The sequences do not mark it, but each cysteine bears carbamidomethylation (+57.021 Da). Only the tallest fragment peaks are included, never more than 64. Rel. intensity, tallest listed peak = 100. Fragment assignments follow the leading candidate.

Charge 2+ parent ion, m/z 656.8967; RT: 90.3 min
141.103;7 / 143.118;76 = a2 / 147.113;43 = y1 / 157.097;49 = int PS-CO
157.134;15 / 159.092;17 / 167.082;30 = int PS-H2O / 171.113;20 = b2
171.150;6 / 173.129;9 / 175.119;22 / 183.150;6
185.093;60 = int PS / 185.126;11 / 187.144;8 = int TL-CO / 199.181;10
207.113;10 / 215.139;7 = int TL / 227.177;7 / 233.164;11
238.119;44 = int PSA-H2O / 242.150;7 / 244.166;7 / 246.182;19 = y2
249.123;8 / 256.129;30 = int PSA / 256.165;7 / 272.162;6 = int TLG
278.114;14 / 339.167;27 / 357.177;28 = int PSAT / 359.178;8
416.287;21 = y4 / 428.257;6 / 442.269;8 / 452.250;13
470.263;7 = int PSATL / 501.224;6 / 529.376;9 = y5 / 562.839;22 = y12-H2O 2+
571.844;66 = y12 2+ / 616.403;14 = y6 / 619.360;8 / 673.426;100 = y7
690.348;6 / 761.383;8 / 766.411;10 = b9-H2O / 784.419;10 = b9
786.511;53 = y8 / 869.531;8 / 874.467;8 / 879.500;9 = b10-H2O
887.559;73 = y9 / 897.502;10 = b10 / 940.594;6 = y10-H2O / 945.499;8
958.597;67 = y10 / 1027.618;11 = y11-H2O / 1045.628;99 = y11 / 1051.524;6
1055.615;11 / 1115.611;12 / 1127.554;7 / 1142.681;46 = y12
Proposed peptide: AVPSATLGSLGLVK (confidence 99%)
Chemical formula: C59H105N15O18; Monoisotopic mass: 1311.7762 Da; Explained intensity: 76%; Cleavages seen: 11 of 13; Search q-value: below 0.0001; Order taken from the database: A1-V2, G11-L12

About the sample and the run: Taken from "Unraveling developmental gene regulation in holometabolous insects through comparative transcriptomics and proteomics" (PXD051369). The sample analysed here came from Bombyx mori. Proteolysis was carried out with trypsin. Acquisition: HCD on Orbitrap Exploris 480.